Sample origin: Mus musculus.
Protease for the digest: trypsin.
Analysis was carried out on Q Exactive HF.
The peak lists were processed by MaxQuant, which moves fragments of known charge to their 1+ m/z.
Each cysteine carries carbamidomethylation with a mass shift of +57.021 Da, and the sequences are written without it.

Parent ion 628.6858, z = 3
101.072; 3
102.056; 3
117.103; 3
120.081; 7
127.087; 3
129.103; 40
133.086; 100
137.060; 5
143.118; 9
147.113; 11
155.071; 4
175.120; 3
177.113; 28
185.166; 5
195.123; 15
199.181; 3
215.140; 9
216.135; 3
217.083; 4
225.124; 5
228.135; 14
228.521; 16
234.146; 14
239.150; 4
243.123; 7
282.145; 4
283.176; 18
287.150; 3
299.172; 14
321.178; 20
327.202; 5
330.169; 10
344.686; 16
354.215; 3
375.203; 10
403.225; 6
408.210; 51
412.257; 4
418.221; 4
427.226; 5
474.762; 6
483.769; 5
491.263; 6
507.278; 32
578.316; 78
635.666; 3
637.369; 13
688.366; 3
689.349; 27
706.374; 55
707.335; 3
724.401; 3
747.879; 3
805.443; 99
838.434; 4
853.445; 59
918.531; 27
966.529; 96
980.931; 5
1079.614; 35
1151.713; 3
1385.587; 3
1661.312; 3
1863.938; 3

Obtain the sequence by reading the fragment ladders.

The precursor ion at m/z 628.6858 carries charge 3+, so its neutral mass is 1883.036 Da.

From the C-terminus, the y series, with water plus one proton (19.018) as its origin:
y1 147.113: +128.095 = K
y2 234.146: +87.033 = S
y3 321.178: +87.032 = S
y4 408.210: +87.032 = S
y5 507.278: +99.068 = V
y6 578.316: +71.038 = A
y7 706.374: +128.058 = Q
y8 805.443: +99.069 = V
y9 918.531: +113.088 = L/I
Remainder from the last y ion to MH+: 965.51 = a gap that this step does not resolve

b ladder from the N-terminus, baseline proton = 1.007:
b ion 354.215: +353.208 = a gap that this step does not resolve
b ion 637.369: +283.154 = a gap that this step does not resolve
b ion 724.401: +87.032 = S
b ion 853.445: +129.044 = E
b ion 966.529: +113.084 = L/I
b ion 1079.614: +113.085 = L/I

The steps fix [gap 353.208][gap 283.154]SELLVQAVSSSK, where a mass stands for residues that they leave open. I and L are not distinguished.

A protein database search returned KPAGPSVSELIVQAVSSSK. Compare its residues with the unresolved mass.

KPAG accounts for the 353.208 gap (calc. 353.206).
PSV accounts for the 283.154 gap (calc. 283.153).
Whole peptide: calculated 1883.036 Da, measured 1883.036.

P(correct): 99%
Annotation:
mz,ion
805.443,y8
966.529,b10
578.316,y6
853.445,b9
706.374,y7
408.210,y4
129.103,y1-H2O
1079.614,b11
507.278,y5
918.531,y9
689.349,y7-NH3
321.178,y3
344.686,y7-H2O^2+
234.146,y2
228.135,internal-VQ
299.172,internal-VQA
637.369,b7
147.113,y1
330.169,internal-SEL
403.225,y8^2+
474.762,b10-H2O^2+
483.769,b10^2+
427.226,b9^2+
418.221,b9-H2O^2+
217.083,internal-SE
412.257,internal-IVQA
102.056,immonium E
724.401,b8
354.215,b4
688.366,y7-H2O
216.135,y2-H2O
101.072,immonium Q